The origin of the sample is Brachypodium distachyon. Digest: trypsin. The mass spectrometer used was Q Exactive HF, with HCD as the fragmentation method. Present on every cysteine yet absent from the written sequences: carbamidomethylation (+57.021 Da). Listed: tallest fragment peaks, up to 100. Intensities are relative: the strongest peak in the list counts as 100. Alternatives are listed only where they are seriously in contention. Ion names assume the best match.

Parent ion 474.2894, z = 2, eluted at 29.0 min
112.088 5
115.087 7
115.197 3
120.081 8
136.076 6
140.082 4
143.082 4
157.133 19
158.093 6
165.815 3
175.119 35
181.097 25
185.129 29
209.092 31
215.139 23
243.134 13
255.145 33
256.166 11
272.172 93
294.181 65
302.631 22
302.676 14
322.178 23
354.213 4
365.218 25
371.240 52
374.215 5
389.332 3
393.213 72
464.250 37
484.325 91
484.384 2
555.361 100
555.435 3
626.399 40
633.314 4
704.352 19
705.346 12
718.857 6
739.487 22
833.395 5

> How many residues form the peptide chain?
Length: 9 residues.

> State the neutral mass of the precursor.
Computed: 946.564 Da. Method: (m/z − 1.00728) × 2.

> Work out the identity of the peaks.
112.088 [imm(R-NH3)] | 115.087 [internal AA-CO] | 143.082 [internal AA] | 157.133 [internal LA-CO] | 158.093 [y1-NH3] | 175.119 [y1] | 181.097 [a2] | 185.129 [internal LA] | 209.092 [b2] | 255.145 [y2-NH3] | 256.166 [internal LAA] | 272.172 [y2] | 294.181 [a3] | 322.178 [b3] | 354.213 [y3-NH3] | 365.218 [a4] | 371.240 [y3] | 393.213 [b4] | 464.250 [b5] | 484.325 [y4] | 555.361 [y5] | 626.399 [y6] | 739.487 [y7]

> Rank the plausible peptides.
  [Gln->pyro-Glu]-QPLAALVPR | almost certain, 99%

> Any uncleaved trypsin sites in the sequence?
Zero missed sites.